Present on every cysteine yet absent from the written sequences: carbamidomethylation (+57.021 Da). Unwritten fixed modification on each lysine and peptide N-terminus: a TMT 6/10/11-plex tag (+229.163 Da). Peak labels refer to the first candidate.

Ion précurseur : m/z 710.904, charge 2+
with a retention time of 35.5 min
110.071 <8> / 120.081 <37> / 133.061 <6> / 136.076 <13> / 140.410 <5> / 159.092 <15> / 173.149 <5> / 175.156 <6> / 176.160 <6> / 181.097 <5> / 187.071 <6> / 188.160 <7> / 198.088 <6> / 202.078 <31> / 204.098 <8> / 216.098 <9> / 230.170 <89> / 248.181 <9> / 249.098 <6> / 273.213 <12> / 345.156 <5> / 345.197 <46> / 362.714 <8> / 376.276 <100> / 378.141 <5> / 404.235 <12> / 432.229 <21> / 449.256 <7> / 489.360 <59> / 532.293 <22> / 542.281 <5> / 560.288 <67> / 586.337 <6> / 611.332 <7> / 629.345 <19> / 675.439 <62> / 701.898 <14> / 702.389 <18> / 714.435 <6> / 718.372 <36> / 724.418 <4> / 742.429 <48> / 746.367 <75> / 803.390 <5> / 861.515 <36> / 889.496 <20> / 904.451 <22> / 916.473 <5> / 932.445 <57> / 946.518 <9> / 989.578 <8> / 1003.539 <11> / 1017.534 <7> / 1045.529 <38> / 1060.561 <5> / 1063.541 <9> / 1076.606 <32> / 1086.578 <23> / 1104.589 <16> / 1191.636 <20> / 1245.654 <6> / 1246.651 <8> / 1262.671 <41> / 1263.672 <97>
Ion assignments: 376.28 y1 +K, 489.36 y2 +I, 675.44 y3 +W, 861.52 y4 +W, 989.58 y5 +Q, 1076.61 y6 +S, 345.20 b1 +D, 432.23 b2 +S, 560.29 b3 +Q, 746.37 b4 +W, 932.45 b5 +W, 1045.53 b6 +I, 542.28 b3-18, 404.24 a2, 532.29 a3, 718.37 a4, 904.45 a5, 1017.53 a6, 701.90 precursor-18^2+, 702.39 precursor-17^2+, 198.09 internal-SQ-18, 216.10 internal-SQ, 159.09 Imm-W, 230.17 intact tag
Sequences that fit:
1. DSQWWIK (very high, 99%)
Elemental formula: C62[13C]8H103N13[15N]2O16 | Theoretical neutral mass: 1419.7916 Da | Intensity explained: 60% | Backbone bonds with an ion: 6 of 6 | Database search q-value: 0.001 | Observed mass: 1419.793 Da | Residues the ladder does not order: none

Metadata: Source species: Chryseobacterium sp. P567. Sample conditions: strain: WX1; material: cells; time: 24 h; medium: doxycycline degradation medium. Protein cleavage by trypsin. For these measurements the instrument was Orbitrap Exploris 480 and fragmentation was done by HCD.